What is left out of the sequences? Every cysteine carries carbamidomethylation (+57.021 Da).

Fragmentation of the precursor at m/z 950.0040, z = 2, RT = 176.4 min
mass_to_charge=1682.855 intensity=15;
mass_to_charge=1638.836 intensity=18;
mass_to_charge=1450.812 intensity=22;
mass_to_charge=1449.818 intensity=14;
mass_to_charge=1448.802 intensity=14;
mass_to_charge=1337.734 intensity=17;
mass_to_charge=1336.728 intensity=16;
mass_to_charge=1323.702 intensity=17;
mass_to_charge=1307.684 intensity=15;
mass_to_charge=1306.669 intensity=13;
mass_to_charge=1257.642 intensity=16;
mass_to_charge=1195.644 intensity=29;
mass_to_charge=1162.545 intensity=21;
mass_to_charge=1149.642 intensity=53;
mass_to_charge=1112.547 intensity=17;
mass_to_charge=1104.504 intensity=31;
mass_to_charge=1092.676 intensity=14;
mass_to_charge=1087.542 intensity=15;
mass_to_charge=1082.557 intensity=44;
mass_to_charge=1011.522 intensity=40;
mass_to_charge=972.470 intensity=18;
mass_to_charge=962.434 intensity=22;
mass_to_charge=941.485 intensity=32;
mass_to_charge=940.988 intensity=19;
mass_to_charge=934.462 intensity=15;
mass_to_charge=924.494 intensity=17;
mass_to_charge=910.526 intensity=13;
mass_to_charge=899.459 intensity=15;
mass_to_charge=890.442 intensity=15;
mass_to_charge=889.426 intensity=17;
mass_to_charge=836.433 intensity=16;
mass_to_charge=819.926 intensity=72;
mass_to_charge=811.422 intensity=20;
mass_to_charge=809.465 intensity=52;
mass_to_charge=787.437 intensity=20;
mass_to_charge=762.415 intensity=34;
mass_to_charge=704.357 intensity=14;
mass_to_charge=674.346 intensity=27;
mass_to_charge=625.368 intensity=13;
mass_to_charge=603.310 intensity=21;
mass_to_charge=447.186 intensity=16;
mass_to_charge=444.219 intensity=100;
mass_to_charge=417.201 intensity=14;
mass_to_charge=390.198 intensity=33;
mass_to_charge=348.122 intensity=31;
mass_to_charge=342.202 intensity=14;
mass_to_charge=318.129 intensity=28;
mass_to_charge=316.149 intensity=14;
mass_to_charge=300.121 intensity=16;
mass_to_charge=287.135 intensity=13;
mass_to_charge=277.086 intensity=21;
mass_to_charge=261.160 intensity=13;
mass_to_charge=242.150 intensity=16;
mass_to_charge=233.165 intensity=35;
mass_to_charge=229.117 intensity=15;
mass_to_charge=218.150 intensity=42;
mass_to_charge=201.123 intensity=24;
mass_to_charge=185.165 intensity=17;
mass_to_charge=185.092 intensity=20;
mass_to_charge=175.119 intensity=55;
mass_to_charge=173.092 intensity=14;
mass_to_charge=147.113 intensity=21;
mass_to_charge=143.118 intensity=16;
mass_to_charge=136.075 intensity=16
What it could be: {"FIN[Deamidated]SLQLASHLANVGDAK": "95%"}
Modified residues: deamidation on N3; Mass error: +1.9 ppm; Share of listed intensity explained: 42%; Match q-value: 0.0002
Annotated peaks: {"y1": 147.11, "y2": 218.15, "y4": 390.20, "y6": 603.31, "y7": 674.35, "y8": 787.44, "y9": 924.49, "y10": 1011.52, "y11": 1082.56, "y12": 1195.64, "y13": 1323.70, "y15^2+": 762.42, "y16": 1638.84, "y16^2+": 819.93, "b2": 261.16, "b6": 704.36, "y2-NH3": 201.12, "y3-NH3": 316.15, "y13-NH3": 1306.67, "a2": 233.17, "precursor-H2O^2+": 940.99, "precursor-NH3^2+": 941.49, "internal IN[Deamidated]": 229.12, "internal LQ": 242.15}

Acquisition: Sample details: organism: Synechococcus; treatment: cyanophage infection. Proteins were proteolysed with trypsin. Acquired on Q Exactive with HCD.